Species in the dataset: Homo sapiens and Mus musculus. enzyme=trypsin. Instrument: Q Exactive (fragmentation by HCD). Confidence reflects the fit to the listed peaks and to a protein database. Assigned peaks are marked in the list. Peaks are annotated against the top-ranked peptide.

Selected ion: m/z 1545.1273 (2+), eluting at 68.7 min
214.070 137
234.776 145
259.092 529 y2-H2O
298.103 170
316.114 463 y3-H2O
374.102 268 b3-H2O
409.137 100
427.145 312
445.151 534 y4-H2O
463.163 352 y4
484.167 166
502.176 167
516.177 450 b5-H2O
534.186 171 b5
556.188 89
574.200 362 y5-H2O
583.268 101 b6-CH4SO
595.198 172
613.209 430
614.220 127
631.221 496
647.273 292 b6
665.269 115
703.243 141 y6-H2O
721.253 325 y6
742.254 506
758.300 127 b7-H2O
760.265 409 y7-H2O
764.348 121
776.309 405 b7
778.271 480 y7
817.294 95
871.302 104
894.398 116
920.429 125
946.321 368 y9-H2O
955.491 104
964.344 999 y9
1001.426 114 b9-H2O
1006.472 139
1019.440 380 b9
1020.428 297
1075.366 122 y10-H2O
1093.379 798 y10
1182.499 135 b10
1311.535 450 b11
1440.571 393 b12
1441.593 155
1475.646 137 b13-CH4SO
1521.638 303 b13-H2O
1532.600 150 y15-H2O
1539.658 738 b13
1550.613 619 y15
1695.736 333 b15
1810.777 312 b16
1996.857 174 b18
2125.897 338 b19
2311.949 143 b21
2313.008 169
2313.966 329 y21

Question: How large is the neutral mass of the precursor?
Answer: 3088.240 Da, found by subtracting 1.00728 from the m/z and multiplying the difference by 2.

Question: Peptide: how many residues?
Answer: Peptide length = 28 residues.

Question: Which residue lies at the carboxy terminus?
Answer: E = glutamate.

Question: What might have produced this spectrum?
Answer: EDM[+15.9949]AALEKDYEEVGVDSVEGEGEEEGEE
Probability: 0.99
Lower-ranked matches: none in contention

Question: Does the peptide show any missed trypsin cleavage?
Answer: 1 left uncut: after K8.

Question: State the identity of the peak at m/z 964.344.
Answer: The peak at m/z 964.344 is y9: the last 9 residues (GEGEEEGEE), charge 1+.

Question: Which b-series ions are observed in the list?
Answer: b5, b6, b7, b9, b10, b11, b12, b13, b15, b16, b18, b19 and b21.

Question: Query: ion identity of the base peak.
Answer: Peak m/z 964.344 -> y9: the last 9 residues (GEGEEEGEE), charge 1+.